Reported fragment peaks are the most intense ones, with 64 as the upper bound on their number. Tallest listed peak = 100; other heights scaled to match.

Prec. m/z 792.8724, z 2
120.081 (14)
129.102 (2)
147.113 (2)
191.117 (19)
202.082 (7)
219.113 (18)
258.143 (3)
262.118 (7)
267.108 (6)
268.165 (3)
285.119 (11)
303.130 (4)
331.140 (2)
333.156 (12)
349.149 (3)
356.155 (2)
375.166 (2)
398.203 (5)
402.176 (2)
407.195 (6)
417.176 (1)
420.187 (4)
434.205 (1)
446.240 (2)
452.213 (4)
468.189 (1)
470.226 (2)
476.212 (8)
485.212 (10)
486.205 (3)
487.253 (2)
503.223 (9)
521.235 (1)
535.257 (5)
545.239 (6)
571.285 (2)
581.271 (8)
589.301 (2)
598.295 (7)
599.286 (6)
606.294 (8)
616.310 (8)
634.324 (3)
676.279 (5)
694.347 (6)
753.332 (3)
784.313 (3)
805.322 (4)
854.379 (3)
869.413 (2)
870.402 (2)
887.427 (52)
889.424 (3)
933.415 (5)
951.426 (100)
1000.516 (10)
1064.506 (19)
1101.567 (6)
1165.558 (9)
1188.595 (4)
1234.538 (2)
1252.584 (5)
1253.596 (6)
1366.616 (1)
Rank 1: AFNSTLPTM[+15.9949]AQMEK
Reliability: very strong
Chemical formula: C67H109N17O23S2
Error: -1.3 ppm
Explained intensity: 81%
From protein: CD44 antigen (CD44, P16070)
Organism: Homo sapiens
Stretches of unproven order: A1-F2, M12-E13
Annotation: 951.426 -> y8; 887.427 -> y8-CH4SO; 191.117 -> a2; 1064.506 -> y9; 219.113 -> b2; 120.081 -> imm F; 333.156 -> b3; 285.119 -> int(NST-H2O); 1000.516 -> y9-CH4SO; 1165.558 -> y10; 503.223 -> b5-H2O; 476.212 -> y8²⁺; 616.310 -> b6-H2O; 606.294 -> y5; 262.118 -> int(FN); 202.082 -> int(NS); 407.195 -> y3; 1253.596 -> y11 M+1; 1101.567 -> y10-CH4SO; 545.239 -> int(PTM[+15.9949]AQ); 676.279 -> int(PTM[+15.9949]AQM); 535.257 -> y4; 933.415 -> y8-H2O; 1252.584 -> y11; 420.187 -> b4; 1188.595 -> y11-CH4SO; 303.130 -> int(NST); 854.379 -> y7; 349.149 -> int(FNS); 634.324 -> b6; 258.143 -> y2-H2O; 753.332 -> y6; 147.113 -> y1; 402.176 -> b4-H2O; 331.140 -> int(FNS-H2O); 129.102 -> y1-H2O; 521.235 -> b5; 1366.616 -> y12

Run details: The sample was obtained from Homo sapiens. The proteins underwent trypsin digestion. For these spectra the fragmentation method was HCD.